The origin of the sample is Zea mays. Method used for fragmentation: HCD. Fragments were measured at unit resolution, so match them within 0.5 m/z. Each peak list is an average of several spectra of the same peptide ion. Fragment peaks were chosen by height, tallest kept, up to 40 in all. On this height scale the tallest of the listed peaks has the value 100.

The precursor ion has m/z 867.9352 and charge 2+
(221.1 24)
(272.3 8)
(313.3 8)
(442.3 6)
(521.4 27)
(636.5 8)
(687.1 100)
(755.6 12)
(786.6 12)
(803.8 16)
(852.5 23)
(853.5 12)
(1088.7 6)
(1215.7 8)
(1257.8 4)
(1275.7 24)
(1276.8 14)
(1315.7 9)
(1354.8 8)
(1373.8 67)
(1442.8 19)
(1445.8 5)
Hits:
1. GAPHPPQLLMGDTWSK - 0.90
Modified residues: none | Order taken from the database: G1-A2, P6-G11, W14-K16
Assigned peaks:
m/z 687.1: y(12)²⁺
m/z 521.4: y(4)
m/z 1275.7: y(11)
m/z 803.8: y(14)²⁺
m/z 1276.8: y(11)+i
m/z 755.6: y(13)²⁺
m/z 1315.7: b(13)
m/z 1354.8: y(12)-H2O
m/z 636.5: y(5)
m/z 442.3: b(5)-H2O
m/z 1257.8: y(11)-H2O